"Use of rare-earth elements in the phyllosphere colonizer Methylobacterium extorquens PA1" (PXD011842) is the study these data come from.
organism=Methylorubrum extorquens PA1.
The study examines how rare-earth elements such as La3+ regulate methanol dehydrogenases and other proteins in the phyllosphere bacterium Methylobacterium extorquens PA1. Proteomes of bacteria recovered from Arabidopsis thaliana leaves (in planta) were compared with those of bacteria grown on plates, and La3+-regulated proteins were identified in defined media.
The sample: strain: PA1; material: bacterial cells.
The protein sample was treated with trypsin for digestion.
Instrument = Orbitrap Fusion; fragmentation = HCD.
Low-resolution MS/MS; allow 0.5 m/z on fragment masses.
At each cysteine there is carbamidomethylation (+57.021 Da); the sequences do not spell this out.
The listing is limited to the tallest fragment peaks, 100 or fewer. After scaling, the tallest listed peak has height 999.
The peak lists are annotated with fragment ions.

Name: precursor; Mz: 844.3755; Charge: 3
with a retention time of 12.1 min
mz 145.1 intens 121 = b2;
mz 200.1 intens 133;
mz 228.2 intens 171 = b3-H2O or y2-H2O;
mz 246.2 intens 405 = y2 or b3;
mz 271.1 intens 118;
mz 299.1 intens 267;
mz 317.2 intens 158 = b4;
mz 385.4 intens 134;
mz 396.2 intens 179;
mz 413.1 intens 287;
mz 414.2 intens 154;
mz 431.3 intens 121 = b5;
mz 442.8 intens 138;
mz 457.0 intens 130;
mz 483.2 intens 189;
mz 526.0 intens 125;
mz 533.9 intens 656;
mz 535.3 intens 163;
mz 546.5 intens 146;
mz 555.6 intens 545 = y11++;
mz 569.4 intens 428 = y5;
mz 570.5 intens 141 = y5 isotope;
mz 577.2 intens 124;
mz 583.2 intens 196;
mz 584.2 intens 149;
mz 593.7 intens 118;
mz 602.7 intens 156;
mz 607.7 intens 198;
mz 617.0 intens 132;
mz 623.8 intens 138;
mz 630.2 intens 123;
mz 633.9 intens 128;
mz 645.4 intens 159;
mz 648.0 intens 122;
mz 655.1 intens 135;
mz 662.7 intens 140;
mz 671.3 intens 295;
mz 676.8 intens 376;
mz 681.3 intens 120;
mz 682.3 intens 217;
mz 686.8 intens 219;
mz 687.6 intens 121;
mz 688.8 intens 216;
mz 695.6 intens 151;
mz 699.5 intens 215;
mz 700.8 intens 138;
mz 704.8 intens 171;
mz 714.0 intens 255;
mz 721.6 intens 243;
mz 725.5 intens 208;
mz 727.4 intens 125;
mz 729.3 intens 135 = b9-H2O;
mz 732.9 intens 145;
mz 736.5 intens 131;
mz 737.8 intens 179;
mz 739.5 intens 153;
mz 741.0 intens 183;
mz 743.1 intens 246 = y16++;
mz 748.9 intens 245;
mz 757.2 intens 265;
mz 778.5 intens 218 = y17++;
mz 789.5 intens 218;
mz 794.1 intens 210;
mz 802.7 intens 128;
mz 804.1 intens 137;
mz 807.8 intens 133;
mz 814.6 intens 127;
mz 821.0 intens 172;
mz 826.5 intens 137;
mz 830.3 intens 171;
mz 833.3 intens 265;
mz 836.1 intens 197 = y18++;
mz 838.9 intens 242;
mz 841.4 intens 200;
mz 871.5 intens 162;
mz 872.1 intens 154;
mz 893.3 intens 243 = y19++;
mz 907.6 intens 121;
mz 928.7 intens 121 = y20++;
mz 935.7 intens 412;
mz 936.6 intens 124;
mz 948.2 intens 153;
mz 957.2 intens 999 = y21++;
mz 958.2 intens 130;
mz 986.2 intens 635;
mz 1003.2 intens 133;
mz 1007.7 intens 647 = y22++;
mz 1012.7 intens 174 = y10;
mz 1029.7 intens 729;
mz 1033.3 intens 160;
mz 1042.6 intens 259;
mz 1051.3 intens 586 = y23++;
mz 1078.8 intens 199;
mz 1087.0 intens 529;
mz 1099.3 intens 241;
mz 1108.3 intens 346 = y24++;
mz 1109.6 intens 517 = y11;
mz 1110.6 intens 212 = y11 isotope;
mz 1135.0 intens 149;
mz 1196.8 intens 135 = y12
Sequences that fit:
1) SGTANSTGANDAGSGSSPGASGK[+43.0058]GHEAR | very low
Precursor neutral mass: 2530.105 Da